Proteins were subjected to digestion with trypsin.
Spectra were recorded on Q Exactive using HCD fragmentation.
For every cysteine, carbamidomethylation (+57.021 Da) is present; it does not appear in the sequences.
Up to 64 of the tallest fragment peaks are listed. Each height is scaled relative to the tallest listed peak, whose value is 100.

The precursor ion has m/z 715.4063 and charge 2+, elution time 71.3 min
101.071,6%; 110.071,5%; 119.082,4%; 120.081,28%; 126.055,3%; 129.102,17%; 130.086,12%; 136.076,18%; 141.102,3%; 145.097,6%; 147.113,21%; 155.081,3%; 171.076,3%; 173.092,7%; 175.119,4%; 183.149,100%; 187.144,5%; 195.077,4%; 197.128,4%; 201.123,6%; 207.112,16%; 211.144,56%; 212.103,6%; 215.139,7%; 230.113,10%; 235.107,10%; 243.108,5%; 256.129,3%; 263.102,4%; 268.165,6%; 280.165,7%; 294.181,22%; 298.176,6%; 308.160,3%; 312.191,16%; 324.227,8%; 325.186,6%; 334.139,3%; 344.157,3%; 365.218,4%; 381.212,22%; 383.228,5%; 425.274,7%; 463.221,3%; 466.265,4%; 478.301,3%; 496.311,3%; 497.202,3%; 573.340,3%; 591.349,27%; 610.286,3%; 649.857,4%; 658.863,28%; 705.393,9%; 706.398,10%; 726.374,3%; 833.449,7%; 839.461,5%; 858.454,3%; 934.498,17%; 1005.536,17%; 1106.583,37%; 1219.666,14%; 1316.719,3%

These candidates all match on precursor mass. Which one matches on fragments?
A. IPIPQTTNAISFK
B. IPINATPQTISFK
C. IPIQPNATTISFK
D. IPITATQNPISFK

It is D, IPITATQNPISFK. b and y ions matched in the spectrum: 9 for A, 9 for B, 9 for C and 17 for D.

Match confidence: 0.99
Matched peaks:
ion	m/z
a2	183.149
b2	211.144
y10	1106.583
y12^2+	658.863
imm(F)	120.081
y5	591.349
y2	294.181
y3	381.212
y1	147.113
y9	1005.536
y8	934.498
y1-H2O	129.102
int SF-CO	207.112
int PIT	312.191
y11	1219.666
y1-NH3	130.086
int SF	235.107
int TQ	230.113
precursor-H2O^2+	706.398
y6	705.393
b3	324.227
int IT	215.139
int PIS-H2O	280.165
b4	425.274
y7	833.449
int TA	173.092
int IS	201.123
int PIS	298.176
int NP	212.103
int NPI	325.186
int TA-CO	145.097
imm(Q)	101.071
int PITA	383.228
b8	839.461
int QN	243.108
int IT-CO	187.144
int IT-H2O	197.128
y12-H2O^2+	649.857
b5-H2O	478.301
y5-H2O	573.340
int TQN	344.157
b5	496.311
y12	1316.719
int TA-H2O	155.081